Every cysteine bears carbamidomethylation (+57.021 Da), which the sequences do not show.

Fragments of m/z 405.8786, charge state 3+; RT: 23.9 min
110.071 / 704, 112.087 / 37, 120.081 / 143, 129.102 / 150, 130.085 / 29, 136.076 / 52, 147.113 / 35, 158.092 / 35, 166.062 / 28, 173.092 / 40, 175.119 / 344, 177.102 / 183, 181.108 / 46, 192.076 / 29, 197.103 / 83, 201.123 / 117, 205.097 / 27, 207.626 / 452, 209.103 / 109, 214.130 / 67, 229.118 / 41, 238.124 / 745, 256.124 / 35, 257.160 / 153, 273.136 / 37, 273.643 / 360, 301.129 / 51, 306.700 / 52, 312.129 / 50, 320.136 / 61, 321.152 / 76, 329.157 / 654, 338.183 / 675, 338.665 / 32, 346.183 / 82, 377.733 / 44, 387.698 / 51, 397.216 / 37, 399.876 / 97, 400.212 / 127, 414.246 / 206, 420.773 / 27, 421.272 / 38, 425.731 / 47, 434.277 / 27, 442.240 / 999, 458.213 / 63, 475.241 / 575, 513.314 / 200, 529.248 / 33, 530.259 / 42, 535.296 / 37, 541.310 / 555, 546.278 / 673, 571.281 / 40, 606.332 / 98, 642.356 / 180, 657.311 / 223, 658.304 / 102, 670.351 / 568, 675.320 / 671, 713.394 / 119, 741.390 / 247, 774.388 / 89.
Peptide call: GRDIVEAHYR [confident, 99%]
PTMs: none | Precursor error: -1.4 ppm | Explained intensity: 83% | Termini: one end was not made by the enzyme | Stretches of unproven order: G1-R2
Assignments: 110.071 imm H; 112.087 imm R-NH3; 136.076 imm Y; 158.092 y1-NH3; 175.119 y1; 181.108 internal AH-CO; 197.103 b2-NH3; 201.123 internal DI-CO; 209.103 internal AH; 214.130 b2; 229.118 internal DI; 238.124 y3^2+; 273.136 internal HY-CO; 273.643 y4^2+; 301.129 internal HY; 312.129 b3-NH3; 321.152 y2-NH3; 329.157 b3; 338.183 y2; 387.698 y6^2+; 399.876 prec-H2O^3+; 400.212 prec-H2O^3+ iso1; 414.246 a4; 442.240 b4; 458.213 y3-NH3; 475.241 y3; 513.314 a5; 529.248 y4-NH3; 541.310 b5; 546.278 y4; 642.356 a6; 657.311 y5-H2O; 670.351 b6; 675.320 y5; 713.394 a7; 741.390 b7; 774.388 y6

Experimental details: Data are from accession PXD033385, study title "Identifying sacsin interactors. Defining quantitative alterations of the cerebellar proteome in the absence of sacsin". Species listed for the study: Homo sapiens and Mus musculus. Sample conditions: strain: C57BL/6; material: cerebellum; genotype: wild type; extract: whole tissue lysate (8 M urea); method: Orbitrap Exploris 480. Digestion protease: trypsin. Fragmentation used: HCD.